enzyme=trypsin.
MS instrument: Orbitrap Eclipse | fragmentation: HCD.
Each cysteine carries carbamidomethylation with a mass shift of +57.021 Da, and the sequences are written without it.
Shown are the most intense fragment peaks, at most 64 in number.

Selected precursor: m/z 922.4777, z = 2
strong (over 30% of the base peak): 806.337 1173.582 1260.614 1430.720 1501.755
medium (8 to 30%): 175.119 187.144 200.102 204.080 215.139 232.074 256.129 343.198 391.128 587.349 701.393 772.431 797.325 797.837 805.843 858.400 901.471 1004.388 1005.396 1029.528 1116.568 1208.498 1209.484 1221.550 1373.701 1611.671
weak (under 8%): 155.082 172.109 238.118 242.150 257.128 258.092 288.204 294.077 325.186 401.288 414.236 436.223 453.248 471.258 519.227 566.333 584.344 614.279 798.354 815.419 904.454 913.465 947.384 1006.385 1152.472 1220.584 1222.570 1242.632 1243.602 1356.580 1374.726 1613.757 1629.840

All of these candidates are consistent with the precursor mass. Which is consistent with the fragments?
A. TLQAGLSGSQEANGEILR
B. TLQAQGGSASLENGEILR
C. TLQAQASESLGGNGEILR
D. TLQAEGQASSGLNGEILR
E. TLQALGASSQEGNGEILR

A; TLQAGLSGSQEANGEILR.

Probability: 0.99
Peak assignments:
mz,ion
172.109,internal-QA-CO
175.119,y1
187.144,a2
200.102,internal-QA
215.139,b2
242.150,internal-LQ
288.204,y2
325.186,b3-H2O
343.198,b3
401.288,y3
414.236,b4
453.248,b5-H2O
471.258,b5
566.333,b6-H2O
584.344,b6
587.349,y5
701.393,y6
772.431,y7
815.419,b9
901.471,y8
913.465,prec-H2O²⁺
1029.528,y9
1116.568,y10
1173.582,y11
1243.602,y12-NH3
1260.614,y12
1373.701,y13
1430.720,y14
1501.755,y15
1629.840,y16